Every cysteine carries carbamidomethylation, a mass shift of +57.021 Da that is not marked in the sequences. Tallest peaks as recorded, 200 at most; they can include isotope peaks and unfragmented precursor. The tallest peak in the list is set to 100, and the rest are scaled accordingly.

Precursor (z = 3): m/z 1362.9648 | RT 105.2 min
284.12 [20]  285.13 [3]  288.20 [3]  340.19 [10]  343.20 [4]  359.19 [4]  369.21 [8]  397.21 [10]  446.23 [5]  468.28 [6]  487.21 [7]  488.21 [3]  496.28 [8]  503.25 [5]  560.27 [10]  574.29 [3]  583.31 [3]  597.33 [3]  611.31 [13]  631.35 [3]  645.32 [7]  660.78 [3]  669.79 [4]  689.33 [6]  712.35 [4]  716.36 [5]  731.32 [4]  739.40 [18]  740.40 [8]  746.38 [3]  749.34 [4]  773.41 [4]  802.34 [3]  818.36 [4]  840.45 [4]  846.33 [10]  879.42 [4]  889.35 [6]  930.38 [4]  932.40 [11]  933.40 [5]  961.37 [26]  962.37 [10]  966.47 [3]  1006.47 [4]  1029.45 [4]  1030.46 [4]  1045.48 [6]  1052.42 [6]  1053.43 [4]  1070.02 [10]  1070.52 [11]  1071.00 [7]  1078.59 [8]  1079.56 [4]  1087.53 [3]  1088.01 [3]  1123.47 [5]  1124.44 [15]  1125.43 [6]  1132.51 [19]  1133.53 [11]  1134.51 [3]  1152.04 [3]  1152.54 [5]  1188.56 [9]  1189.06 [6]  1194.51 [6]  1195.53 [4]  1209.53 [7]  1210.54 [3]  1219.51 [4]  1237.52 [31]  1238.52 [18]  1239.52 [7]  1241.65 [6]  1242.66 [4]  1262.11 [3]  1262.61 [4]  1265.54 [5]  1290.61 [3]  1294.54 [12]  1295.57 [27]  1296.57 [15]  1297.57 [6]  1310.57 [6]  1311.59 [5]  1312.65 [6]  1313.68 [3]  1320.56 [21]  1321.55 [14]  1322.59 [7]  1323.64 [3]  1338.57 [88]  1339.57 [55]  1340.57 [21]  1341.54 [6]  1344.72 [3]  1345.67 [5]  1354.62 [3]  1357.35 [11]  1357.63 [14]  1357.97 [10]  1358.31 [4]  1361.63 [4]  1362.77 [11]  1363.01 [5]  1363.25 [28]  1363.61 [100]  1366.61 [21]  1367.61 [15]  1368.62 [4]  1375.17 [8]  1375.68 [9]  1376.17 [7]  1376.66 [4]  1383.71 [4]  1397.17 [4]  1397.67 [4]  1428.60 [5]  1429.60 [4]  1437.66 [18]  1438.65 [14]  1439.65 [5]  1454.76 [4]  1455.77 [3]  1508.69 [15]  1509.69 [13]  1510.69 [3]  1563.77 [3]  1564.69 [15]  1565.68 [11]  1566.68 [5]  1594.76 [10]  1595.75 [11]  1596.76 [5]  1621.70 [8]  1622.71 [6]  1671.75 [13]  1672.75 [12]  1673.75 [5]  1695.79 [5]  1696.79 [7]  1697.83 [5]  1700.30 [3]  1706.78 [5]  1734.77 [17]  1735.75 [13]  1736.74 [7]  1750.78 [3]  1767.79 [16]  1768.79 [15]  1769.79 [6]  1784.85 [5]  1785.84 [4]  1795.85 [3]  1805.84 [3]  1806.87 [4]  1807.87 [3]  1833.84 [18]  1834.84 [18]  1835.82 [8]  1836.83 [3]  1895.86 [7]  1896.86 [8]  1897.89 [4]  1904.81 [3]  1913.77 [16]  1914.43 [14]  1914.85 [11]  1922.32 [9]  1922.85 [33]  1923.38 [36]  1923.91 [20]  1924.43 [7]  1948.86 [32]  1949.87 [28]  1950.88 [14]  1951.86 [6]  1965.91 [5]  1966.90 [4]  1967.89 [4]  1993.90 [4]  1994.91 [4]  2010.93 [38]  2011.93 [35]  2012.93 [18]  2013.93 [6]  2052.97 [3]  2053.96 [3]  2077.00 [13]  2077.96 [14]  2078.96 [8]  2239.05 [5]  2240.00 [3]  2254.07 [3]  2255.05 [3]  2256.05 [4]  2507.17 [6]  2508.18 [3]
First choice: unidentified
Neutral mass: 4085.873 Da

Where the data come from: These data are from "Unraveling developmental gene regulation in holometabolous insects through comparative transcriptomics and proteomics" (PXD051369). Sample: Bombyx mori. Sample conditions: material: whole animal; time: egg, freshly laid (white); stage: egg. Protein cleavage by trypsin. Which instrument and fragmentation? Orbitrap Exploris 480 and HCD.